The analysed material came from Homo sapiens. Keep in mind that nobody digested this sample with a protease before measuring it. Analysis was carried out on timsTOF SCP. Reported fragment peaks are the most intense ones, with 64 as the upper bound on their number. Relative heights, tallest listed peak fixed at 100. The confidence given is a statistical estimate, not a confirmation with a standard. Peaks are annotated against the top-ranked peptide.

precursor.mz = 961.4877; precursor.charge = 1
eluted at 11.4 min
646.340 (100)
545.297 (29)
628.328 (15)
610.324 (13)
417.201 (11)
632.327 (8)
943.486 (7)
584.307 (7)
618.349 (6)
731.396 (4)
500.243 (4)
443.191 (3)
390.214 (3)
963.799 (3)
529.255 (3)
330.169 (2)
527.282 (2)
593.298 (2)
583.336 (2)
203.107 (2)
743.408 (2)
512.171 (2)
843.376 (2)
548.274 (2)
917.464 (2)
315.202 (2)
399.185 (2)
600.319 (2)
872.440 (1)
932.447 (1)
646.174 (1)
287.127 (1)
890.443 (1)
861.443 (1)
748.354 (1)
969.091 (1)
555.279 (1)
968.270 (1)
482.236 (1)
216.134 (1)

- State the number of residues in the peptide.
  A total of 9 residues.

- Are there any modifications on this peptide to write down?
  None to report.

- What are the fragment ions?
  y6 at 632.327, y7 +V at 731.396, b3 +TEV at 330.169, b4 +S at 417.201, b5 +K at 545.297, b6 +T at 646.340, b7 +P at 743.408, b8 +E at 872.440, b4-H2O at 399.185, b5-H2O at 527.282, b6-H2O at 628.328, a2 at 203.107, a6 at 618.349, precursor-H2O at 943.486, internal SK at 216.134, internal VSK at 315.202

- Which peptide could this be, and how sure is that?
  TEVSKTPEA
Confidence in the match: 0.99

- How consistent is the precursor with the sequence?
  Theoretical m/z = 961.4837, thus error = +4.2 ppm.

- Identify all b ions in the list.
  b3, b4, b5, b6, b7 and b8.

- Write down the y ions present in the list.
  y6 and y7.

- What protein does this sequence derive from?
  Melanoma-associated antigen D2 (MAGED2, Q9UNF1), residues 67 to 75.